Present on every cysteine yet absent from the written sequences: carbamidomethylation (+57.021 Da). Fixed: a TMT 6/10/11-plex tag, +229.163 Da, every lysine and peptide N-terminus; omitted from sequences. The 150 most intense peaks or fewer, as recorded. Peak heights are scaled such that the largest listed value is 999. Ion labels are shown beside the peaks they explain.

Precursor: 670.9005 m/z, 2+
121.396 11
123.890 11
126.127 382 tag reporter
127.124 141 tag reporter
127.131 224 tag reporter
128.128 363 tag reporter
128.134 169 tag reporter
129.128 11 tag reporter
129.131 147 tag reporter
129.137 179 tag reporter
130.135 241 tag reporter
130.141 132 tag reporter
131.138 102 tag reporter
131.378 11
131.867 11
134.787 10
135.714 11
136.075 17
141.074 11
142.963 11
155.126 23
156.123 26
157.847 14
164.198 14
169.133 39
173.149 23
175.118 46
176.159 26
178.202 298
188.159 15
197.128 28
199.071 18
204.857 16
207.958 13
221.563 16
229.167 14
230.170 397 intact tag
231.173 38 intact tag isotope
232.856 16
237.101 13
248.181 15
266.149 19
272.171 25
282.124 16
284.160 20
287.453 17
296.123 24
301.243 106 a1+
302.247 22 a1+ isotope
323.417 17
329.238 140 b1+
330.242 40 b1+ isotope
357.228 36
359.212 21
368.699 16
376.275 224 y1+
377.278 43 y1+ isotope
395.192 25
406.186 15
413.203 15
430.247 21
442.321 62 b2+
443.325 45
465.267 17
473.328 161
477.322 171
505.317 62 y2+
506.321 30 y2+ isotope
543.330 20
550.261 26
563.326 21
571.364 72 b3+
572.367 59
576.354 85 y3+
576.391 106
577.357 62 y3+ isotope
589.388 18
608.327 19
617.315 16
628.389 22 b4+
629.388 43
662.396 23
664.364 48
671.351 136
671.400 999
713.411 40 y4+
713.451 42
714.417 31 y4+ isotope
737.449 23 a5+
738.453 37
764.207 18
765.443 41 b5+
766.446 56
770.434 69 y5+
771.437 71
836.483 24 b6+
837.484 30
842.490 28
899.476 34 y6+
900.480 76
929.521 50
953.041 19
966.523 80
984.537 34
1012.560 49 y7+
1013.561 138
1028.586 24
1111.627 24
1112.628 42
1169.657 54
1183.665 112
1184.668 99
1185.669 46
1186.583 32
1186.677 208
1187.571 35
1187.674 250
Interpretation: VLEGHAEK
Est. probability: 99%
Modified residues: only the fixed ones; Elemental formula: C54[13C]8H103N13[15N]2O17; Monoisotopic mass: 1339.7865 Da; Precursor mass error: -0.1 ppm; Matched intensity: 45%; Backbone bonds with an ion: 7 of 7; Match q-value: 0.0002; Protein: Lupus La protein homolog (Ssb, P32067); Position in protein: 304-311; Protein's organism: Mus musculus; Precursor neutral mass: 1339.786 Da

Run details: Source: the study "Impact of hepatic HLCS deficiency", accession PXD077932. The biological source of the sample is Mus musculus. Cleavage enzyme: trypsin. MS2 spectra: HCD, acquired on Orbitrap Fusion Lumos.